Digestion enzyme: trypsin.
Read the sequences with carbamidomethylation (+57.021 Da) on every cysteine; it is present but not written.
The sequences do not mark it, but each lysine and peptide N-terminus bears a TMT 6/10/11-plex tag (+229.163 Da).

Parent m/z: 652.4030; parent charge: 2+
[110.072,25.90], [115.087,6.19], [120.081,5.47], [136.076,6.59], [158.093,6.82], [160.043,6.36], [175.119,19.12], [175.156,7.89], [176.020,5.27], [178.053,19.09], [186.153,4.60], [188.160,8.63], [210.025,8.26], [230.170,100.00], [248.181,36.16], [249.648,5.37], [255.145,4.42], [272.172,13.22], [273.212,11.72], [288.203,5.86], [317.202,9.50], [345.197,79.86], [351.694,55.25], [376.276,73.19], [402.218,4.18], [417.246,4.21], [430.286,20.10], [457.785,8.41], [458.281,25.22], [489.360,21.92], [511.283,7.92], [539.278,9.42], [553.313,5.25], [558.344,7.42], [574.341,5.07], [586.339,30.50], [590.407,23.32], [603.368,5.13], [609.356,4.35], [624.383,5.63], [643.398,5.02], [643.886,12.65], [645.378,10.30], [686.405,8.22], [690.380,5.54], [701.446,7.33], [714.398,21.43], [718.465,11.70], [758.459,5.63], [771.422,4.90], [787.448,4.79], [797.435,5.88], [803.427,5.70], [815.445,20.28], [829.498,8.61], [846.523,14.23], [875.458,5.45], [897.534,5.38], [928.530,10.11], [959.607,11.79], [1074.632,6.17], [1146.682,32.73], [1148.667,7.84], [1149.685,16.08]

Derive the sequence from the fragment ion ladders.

Precursor m/z 652.4030, charge 2+, neutral mass 1302.791 Da.

Take water plus a proton (19.018) as the start and read the y series from the C-terminus:
y1 376.276: +357.258 = K(+229.16)
y2 489.360: +113.084 = L/I
y3 590.407: +101.047 = T
y4 718.465: +128.058 = Q
y5 846.523: +128.058 = Q
y6 959.607: +113.084 = L/I
Gap between the last y ion and the whole peptide (MH+): 344.19 = D with the terminal +229.16

Series: b; read from: N-terminus; start: a proton (1.007):
b1 345.197: +344.190 = D with the terminal +229.16
b2 458.281: +113.084 = L/I
b3 586.339: +128.058 = Q
b4 714.398: +128.059 = Q
b5 815.445: +101.047 = T
b6 928.530: +113.085 = L/I
Gap between the last b ion and the whole peptide (MH+, less water): 357.26 = K(+229.16)

The matching peptide is DIQQTIK; 1302.791 Da is its calculated mass. The ladders do not distinguish L from I.

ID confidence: 0.99
Fragment ions:
intact tag 230.170
a1 317.202
b1 345.197
y1 376.276
a2 430.286
b2 458.281
y2 489.360
a3 558.344
b3 586.339
y3 590.407
precursor-H2O++ 643.398
precursor-NH3++ 643.886
a4 686.405
y4-NH3 701.446
b4 714.398
y4 718.465
a5 787.448
b5-H2O 797.435
b5 815.445
y5-NH3 829.498
y5 846.523
b6 928.530
y6 959.607